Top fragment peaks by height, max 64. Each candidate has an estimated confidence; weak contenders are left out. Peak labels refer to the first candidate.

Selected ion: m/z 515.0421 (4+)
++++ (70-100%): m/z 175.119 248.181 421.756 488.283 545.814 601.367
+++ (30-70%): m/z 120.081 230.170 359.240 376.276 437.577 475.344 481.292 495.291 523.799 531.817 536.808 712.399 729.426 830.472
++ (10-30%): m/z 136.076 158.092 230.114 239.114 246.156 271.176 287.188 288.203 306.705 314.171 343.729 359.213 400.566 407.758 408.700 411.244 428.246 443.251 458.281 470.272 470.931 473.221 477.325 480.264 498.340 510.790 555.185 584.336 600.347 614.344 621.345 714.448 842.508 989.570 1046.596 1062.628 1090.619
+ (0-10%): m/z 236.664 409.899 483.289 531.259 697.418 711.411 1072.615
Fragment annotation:
m/z 120.081: imm. F
m/z 158.092: y1-NH3
m/z 175.119: y1
m/z 230.114: internal-TQ
m/z 230.170: tag ion
m/z 239.114: internal-TH
m/z 271.176: y2-NH3
m/z 288.203: y2
m/z 314.171: internal-IEA
m/z 359.240: y3
m/z 409.899: b8+++
m/z 421.756: b5++
m/z 470.272: y4-H2O
m/z 483.289: b2-NH3
m/z 488.283: y4
m/z 495.291: b6++
m/z 510.790: p-NH3++++
m/z 536.808: b7-H2O++
m/z 545.814: b7++
m/z 584.336: b3-NH3
m/z 601.367: b3
m/z 614.344: b8++
m/z 697.418: b4-NH3
m/z 711.411: y6-H2O
m/z 712.399: y6-NH3
m/z 714.448: b4
m/z 729.426: y6
m/z 830.472: y7
m/z 842.508: b5
m/z 989.570: b6
m/z 1062.628: a7
m/z 1072.615: b7-H2O
m/z 1090.619: b7
Leading candidate: (+229.16)-RNTIQFTHTQIEAIR
Probability: 0.99
Mods: a TMT 6/10/11-plex tag on the N-terminus
Monoisotopic mass: 2056.1381 Da
Mass error: +0.6 ppm
Explained intensity: 58%
Bonds covered: 11 of 14
Source protein: RNA helicase aquarius (AQR, O60306)
Location: 797-811
Species: Homo sapiens
Observed mass: 2056.139 Da
Stretches of unproven order: R1-T3, Q10-I11

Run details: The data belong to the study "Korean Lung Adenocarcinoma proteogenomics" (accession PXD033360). Material from Homo sapiens was analysed. Experimental condition: material: lung tissue; clinical group: never-smoker lung adenocarcinoma without EGFR or ALK alteration; extract: tryptic peptides, high-pH reversed-phase fraction, global proteome; fraction: 18. Digestion of the proteins employed trypsin. Spectra were recorded on Q Exactive using HCD fragmentation.